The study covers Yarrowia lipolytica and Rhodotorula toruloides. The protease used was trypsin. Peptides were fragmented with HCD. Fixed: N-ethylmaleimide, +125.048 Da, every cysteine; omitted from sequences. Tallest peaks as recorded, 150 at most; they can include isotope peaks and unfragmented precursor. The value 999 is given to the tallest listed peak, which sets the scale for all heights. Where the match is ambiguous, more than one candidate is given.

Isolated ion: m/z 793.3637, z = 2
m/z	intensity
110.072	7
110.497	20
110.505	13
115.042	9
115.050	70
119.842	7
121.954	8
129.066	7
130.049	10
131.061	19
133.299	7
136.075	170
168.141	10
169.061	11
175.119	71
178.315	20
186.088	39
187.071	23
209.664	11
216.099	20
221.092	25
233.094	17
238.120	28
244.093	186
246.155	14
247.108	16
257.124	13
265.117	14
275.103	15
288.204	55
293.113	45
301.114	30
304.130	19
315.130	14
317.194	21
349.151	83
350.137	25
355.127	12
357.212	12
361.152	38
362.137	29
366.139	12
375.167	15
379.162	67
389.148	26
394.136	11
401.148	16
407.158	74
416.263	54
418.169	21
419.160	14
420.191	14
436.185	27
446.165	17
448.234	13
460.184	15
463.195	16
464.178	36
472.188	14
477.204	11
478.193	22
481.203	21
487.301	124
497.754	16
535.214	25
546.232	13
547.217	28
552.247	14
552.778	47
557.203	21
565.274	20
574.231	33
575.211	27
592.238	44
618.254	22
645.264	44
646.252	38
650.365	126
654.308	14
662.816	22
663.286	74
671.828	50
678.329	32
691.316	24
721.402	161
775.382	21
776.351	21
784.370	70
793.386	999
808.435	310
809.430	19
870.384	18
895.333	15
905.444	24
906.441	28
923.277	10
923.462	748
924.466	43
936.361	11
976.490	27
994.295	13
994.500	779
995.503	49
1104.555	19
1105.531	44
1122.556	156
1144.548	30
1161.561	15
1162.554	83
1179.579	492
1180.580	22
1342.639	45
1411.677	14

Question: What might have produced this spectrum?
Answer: GGEYGQAN[Deamidated]SAYAQLR 99%

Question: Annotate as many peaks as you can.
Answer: 175.119 [y1]; 288.204 [y2]; 416.263 [y3]; 487.301 [y4]; 650.365 [y5]; 721.402 [y6]; 808.435 [y7]; 923.462 [y8]; 994.500 [y9]; 497.754 [y9++]; 1122.556 [y10]; 1179.579 [y11]; 1342.639 [y12]; 671.828 [y12++]; 115.050 [b2]; 244.093 [b3]; 407.158 [b4]; 464.178 [b5]; 592.238 [b6]; 905.444 [y8-H2O]; 906.441 [y8-NH3]; 976.490 [y9-H2O]; 1104.555 [y10-H2O]; 1105.531 [y10-NH3]; 552.778 [y10-H2O++]; 1161.561 [y11-H2O]; 1162.554 [y11-NH3]; 662.816 [y12-H2O++]; 389.148 [b4-H2O]; 446.165 [b5-H2O]; 574.231 [b6-H2O]; 575.211 [b6-NH3]; 645.264 [b7-H2O]; 646.252 [b7-NH3]; 216.099 [a3]; 379.162 [a4]; 436.185 [a5]; 784.370 [precursor-H2O++]; 169.061 [internal GE-H2O]; 186.088 [internal GQ]; 187.071 [internal GE]; 221.092 [internal YG]; 257.124 [internal GQA]; 265.117 [internal EY-CO]; 275.103 [internal EY-H2O]; 293.113 [internal EY]; 315.130 [internal QAN[Deamidated]]; 349.151 [internal YGQ]; 350.137 [internal GEY]; 420.191 [internal YGQA]; 478.193 [internal EYGQ]; 136.075 [immonium Y]; 924.466 [y8 M+1]; 995.503 [y9 M+1]; 1180.580 [y11 M+1]

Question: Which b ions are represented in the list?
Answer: b2, b3, b4, b5 and b6.